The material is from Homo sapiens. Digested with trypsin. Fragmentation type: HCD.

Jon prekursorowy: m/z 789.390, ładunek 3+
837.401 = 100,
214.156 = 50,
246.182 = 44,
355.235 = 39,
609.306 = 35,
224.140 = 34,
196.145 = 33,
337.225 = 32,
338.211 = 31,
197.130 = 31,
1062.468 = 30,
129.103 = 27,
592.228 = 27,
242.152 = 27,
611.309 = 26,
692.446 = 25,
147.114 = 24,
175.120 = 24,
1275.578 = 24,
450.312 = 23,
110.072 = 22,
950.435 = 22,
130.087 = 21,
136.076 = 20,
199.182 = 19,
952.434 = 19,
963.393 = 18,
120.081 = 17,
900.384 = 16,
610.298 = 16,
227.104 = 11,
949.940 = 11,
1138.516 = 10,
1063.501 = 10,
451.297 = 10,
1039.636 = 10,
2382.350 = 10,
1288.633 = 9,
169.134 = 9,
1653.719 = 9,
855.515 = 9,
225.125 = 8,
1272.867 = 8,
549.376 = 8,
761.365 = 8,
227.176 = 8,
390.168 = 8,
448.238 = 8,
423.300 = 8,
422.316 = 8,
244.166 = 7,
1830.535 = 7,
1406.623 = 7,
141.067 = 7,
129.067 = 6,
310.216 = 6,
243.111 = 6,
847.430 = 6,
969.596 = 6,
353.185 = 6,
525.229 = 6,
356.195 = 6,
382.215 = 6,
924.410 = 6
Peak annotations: 147.114 -> y1, 246.182 -> y2, 448.238 -> y4, 611.309 -> y5, 837.401 -> y7, 952.434 -> y8, 1138.516 -> y9, 1275.578 -> y10, 1406.623 -> y11, 900.384 -> y15(2+), 949.940 -> y16(2+), 242.152 -> b2, 355.235 -> b3, 129.103 -> y1-18, 130.087 -> y1-17, 224.140 -> b2-18, 225.125 -> b2-17, 337.225 -> b3-18, 338.211 -> b3-17, 450.312 -> b4-18, 451.297 -> b4-17, 549.376 -> b5-18, 214.156 -> a2, 199.182 -> LL-28 internal, 227.104 -> PE internal, 227.176 -> LL internal, 356.195 -> VANA internal, 390.168 -> PEY internal, 592.228 -> PEYSD internal, 110.072 -> imm H, 136.076 -> imm Y, 950.435 -> y16(2+)+i
Rank 1: QLLIVANAHMHWDPEYSDVK
Match probability: 45%
Alternatives: QLILVANAHMHWDPEYSDVK (prob. 45%)
These differ only by I and L, which have the same mass.
Precursor neutral mass: 2365.148 Da